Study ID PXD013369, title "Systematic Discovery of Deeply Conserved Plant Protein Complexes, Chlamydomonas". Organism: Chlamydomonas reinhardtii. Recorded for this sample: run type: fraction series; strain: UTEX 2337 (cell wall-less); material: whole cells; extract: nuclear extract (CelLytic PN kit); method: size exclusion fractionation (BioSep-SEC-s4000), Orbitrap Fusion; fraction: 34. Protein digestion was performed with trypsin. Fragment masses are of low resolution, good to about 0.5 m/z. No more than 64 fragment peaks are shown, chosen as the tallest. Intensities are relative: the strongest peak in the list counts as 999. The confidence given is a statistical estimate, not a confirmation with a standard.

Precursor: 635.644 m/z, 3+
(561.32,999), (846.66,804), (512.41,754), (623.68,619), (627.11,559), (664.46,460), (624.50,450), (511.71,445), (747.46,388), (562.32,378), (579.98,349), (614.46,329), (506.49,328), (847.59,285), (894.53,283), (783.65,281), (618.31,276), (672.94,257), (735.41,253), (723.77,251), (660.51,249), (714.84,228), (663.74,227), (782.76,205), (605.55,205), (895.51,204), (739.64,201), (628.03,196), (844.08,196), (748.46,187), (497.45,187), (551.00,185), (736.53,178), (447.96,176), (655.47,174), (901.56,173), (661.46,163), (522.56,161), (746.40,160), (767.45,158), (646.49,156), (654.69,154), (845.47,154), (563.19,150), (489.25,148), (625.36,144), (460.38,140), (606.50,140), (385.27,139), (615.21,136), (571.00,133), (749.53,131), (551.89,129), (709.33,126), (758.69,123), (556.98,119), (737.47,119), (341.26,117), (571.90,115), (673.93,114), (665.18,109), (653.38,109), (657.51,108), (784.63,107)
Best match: EQVKADNPEFSVTDIGR, probability 0.90
Explained intensity: 38% | Cleavages seen: 6 of 16 | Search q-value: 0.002 | From protein: HMG box domain-containing protein (CHLRE_11g480950v5, A0A2K3D8P5) | Organism: Chlamydomonas reinhardtii | Residues whose order the peaks leave open: E1-P8, D14-R17
Fragment assignments: 460.38 [y4], 561.32 [y5], 660.51 [y6], 747.46 [y7], 894.53 [y8], 447.96 [y8^2], 512.41 [y9^2], 506.49 [b9^2], 579.98 [b10^2], 623.68 [b11^2], 672.94 [b12^2], 653.38 [b6-18], 767.45 [b7-18], 614.46 [b11-18^2], 562.32 [y5 M+1], 748.46 [y7 M+1], 895.51 [y8 M+1]